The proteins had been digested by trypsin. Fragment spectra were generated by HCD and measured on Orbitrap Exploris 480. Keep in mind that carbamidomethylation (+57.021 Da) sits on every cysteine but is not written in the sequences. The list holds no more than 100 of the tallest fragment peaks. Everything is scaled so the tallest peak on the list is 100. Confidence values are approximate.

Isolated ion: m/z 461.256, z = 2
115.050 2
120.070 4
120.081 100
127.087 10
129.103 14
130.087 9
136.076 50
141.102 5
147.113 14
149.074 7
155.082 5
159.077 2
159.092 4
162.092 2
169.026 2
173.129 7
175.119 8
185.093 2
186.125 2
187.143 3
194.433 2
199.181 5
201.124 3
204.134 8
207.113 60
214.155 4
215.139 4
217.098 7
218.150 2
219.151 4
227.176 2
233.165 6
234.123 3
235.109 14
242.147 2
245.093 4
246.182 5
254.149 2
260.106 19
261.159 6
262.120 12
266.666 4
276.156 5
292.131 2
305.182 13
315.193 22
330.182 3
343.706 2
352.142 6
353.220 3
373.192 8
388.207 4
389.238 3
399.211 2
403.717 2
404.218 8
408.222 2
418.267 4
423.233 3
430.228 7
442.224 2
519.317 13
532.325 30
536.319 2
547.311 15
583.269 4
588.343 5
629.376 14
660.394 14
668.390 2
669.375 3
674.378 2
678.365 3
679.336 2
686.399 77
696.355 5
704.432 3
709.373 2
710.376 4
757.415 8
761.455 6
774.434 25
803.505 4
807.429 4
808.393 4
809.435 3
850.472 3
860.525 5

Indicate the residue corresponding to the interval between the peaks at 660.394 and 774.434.
The gap is 114.040, which matches asparagine (N), residue mass 114.043.

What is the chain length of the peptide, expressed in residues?
It has 8 residues.

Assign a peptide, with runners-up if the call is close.
FNLSALEK [95%]

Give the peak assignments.
imm F 120.081, y1-H2O 129.103, y1-NH3 130.087, y1 147.113, a2 234.123, b2-NH3 245.093, b2 262.120, y2 276.156, y3 389.238, y5 547.311, y6 660.394, y7-NH3 757.415, y7 774.434

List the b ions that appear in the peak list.
b2.